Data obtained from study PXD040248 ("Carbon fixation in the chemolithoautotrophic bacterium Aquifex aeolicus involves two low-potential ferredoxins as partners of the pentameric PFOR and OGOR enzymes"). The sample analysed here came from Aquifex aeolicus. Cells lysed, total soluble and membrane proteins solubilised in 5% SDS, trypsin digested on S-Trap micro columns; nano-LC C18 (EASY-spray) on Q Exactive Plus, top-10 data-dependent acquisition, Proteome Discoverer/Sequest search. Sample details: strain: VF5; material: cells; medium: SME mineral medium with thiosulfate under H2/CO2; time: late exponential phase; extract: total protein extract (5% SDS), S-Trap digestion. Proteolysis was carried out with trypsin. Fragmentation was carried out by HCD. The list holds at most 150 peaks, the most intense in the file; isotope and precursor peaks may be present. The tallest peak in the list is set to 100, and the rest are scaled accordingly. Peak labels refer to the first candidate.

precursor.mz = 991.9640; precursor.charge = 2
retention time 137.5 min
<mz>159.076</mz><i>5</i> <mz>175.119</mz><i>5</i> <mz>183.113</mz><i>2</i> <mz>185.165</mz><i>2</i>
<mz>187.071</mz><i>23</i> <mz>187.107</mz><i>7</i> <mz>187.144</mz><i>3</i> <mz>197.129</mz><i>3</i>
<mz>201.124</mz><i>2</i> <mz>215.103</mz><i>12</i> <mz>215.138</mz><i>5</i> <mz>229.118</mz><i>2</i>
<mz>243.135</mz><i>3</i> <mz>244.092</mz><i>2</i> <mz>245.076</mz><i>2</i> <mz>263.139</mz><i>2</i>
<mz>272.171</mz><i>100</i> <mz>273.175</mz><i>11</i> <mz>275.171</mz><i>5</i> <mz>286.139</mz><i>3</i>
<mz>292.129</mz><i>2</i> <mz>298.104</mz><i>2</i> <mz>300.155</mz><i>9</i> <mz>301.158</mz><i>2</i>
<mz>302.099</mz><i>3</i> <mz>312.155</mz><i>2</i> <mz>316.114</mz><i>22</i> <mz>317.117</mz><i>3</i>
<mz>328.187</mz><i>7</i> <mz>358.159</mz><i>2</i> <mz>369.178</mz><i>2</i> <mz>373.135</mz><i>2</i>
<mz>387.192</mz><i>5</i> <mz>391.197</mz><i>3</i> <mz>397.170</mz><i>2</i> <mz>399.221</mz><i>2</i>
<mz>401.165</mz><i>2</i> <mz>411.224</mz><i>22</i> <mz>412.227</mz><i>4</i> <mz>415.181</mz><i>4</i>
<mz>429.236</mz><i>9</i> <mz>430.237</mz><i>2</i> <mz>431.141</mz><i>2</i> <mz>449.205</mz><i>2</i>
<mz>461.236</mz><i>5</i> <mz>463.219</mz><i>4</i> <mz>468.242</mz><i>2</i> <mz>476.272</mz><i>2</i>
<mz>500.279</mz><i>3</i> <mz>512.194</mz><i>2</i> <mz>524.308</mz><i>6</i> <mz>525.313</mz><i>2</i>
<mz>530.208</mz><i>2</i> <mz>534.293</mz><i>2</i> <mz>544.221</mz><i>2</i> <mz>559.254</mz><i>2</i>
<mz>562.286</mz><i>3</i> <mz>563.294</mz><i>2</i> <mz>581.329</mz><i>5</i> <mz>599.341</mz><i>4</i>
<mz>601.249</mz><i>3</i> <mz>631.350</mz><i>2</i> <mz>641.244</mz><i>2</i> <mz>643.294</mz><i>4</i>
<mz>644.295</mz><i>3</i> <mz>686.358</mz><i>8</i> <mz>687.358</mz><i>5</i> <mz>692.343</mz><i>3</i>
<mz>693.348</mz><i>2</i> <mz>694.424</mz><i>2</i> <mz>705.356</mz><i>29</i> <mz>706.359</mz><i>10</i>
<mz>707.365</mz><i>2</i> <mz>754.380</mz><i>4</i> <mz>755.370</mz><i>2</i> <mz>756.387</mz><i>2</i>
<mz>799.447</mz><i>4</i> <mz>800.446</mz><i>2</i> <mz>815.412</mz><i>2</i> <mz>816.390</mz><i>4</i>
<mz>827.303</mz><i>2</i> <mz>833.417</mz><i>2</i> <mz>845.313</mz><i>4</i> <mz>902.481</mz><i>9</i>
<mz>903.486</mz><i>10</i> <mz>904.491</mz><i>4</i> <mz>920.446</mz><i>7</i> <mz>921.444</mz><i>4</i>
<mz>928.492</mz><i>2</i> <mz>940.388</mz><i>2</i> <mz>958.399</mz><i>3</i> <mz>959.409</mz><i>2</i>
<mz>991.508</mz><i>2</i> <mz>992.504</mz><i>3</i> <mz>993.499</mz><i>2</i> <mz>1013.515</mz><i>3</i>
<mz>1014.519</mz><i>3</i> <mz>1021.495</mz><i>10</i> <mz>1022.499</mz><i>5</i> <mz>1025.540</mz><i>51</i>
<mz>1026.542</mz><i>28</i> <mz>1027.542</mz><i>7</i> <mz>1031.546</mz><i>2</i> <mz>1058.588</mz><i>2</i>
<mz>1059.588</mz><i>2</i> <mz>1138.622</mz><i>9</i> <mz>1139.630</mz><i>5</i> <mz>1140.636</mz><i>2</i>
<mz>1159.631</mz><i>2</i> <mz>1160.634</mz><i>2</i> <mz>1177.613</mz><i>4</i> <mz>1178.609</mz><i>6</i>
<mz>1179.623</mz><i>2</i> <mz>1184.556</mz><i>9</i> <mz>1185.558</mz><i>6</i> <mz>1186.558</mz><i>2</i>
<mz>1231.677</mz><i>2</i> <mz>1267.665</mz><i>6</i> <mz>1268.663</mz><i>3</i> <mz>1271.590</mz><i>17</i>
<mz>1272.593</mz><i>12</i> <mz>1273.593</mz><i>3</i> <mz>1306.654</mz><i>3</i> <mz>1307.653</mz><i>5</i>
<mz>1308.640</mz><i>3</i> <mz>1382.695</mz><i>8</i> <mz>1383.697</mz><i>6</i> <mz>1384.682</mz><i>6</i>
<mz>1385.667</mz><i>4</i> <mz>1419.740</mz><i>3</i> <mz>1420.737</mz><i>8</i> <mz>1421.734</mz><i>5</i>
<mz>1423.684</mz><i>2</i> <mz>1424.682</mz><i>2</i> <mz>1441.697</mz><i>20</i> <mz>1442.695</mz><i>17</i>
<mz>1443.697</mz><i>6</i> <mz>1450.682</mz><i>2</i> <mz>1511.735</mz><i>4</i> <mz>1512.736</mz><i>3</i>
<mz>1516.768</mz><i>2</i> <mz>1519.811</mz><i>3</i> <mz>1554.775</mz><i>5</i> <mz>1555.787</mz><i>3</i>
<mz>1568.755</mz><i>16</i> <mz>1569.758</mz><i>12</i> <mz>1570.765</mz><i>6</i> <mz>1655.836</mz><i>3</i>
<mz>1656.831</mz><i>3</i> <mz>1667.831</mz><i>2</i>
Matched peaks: 175.119 (y1 +R), 272.171 (y2 +P), 500.279 (y4 +LD), 686.358 (y5 +W), 799.447 (y6 +L), 928.492 (y7 +E), 1025.540 (y8 +P), 1138.622 (y9 +L), 1267.665 (y10 +E), 1382.695 (y11 +D), 1511.735 (y12 +E), 1568.755 (y13 +G), 1667.831 (y14 +V), 187.071 (b2 +GE), 316.114 (b3 +E), 415.181 (b4 +V), 601.249 (b6 +GE), 845.313 (b8 +DE), 958.399 (b9 +L), 298.104 (b3-H2O), 397.170 (b4-H2O), 827.303 (b8-H2O), 940.388 (b9-H2O), 159.076 (a2), 201.124 (EV-CO internal), 215.138 (EL-CO internal), 229.118 (EV internal), 243.135 (EL internal), 245.076 (ED internal), 286.139 (EVG internal), 302.099 (GED internal), 358.159 (EEV internal), 401.165 (VGED internal), 431.141 (GEDE internal), 754.380 (PELWLD internal), 273.175 (y2 isotope), 317.117 (b3 isotope), 687.358 (y5 isotope), 800.446 (y6 isotope), 959.409 (b9 isotope), 1026.542 (y8 isotope), 1027.542 (y8 2nd isotope), 1139.630 (y9 isotope), 1140.636 (y9 2nd isotope), 1268.663 (y10 isotope), 1383.697 (y11 isotope), 1512.736 (y12 isotope), 1569.758 (y13 isotope), 1570.765 (y13 2nd isotope)
Plausible peptides:
1. GEEVGEDELPELWLDPR | high, 90%
Molecular formula: C87H131N21O32
Error: -6.8 ppm
Matched intensity: 47%
Cleavages seen: 14 of 16
From protein: Cytochrome oxidase d subunit I (cydA, O67370)
Position in protein: 309-325
Order taken from the database: G1-E2, L14-D15